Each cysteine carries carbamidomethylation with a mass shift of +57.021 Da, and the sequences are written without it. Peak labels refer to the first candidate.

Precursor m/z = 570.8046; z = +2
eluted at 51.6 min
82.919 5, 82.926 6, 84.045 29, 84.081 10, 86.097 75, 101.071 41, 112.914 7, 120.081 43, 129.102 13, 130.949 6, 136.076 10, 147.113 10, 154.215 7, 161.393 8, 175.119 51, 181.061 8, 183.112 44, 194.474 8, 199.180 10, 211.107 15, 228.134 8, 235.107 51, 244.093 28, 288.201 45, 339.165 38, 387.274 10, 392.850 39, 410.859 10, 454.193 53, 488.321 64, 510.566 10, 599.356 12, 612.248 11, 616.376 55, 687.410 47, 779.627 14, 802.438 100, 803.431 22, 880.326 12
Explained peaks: y1 +R = 175.119, y2 +L = 288.201, y3 +V = 387.274, y4 +T = 488.321, y5 +Q = 616.376, y6 +A = 687.410, y7 +D = 802.438, b2 +(pyro)-QV = 211.107, b3 +Q = 339.165, b4 +D = 454.193, y5-NH3 = 599.356, a1 = 84.045, a2 = 183.112, VQ internal = 228.134, QD internal = 244.093, L/I immonium = 86.097, Q immonium = 101.071
First choice: (pyro)-QVQDAQTVLR, 99%
Molecular formula: C48H81N15O17
Calculated mass: 1139.5935 Da
Bonds covered: 8 of 9
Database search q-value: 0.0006
Observed mass: 1139.595 Da
Residues the ladder does not order: Q1-V2

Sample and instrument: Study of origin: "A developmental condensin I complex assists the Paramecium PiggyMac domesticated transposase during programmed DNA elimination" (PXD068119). In terms of species, the sample is from Paramecium tetraurelia. Cleaved with trypsin. The spectra were recorded on timsTOF Pro 2.